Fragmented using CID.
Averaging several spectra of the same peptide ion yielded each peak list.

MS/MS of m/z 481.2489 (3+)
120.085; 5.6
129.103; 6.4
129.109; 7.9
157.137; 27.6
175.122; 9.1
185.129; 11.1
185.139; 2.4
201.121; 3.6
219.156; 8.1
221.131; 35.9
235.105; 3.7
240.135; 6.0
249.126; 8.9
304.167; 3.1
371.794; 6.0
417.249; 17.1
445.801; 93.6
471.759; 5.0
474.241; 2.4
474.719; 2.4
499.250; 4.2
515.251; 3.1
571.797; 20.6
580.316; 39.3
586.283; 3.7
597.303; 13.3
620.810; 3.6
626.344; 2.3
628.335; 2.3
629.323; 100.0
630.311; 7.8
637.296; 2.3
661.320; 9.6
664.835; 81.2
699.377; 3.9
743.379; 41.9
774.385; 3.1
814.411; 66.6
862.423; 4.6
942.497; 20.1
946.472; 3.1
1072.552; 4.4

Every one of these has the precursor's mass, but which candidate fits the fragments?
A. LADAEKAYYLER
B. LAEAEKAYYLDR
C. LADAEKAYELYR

A

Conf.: 99%
Fragment ions:
ion	m/z
y1	175.12
y2	304.17
y3	417.25
y4	580.32
y5	743.38
y6	814.41
y7	942.50
y7++	471.76
y9++	571.80
y10++	629.32
y11++	664.84
b2	185.13
b6	628.34
b7	699.38
b8	862.42
y10-NH3++	620.81
a2	157.14
internal AY	235.11